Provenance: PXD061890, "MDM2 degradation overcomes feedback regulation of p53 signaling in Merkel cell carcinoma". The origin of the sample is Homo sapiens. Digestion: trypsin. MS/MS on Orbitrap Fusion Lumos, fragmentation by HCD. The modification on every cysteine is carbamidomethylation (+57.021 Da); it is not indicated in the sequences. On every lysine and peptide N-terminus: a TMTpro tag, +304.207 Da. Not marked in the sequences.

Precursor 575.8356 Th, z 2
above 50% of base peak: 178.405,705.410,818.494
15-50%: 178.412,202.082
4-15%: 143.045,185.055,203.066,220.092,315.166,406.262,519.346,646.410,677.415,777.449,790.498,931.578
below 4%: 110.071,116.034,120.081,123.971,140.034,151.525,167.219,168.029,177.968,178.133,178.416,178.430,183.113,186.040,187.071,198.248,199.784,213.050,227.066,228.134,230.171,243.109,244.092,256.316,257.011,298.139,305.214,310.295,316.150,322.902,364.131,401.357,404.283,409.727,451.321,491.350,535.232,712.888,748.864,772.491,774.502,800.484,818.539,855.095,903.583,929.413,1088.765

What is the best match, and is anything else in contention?
TLGELLNS
Certainty: 0.95

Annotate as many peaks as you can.
GE internal 187.071
y2-H2O+ 202.082
y2-NH3+ 203.066
y2+ 220.092
LN internal 228.134
cleaved tag 305.214
y3-H2O+ 315.166
y3-NH3+ 316.150
b1+ 406.262
a2+ 491.350
b2+ 519.346
a4+ 677.415
b4+ 705.410
a5+ 790.498
b5-H2O+ 800.484
b5+ 818.494
a6+ 903.583
b6+ 931.578

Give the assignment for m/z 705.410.
Peak at m/z 705.410, assigned b4+: the first 4 residues (TLGE), charge 1+.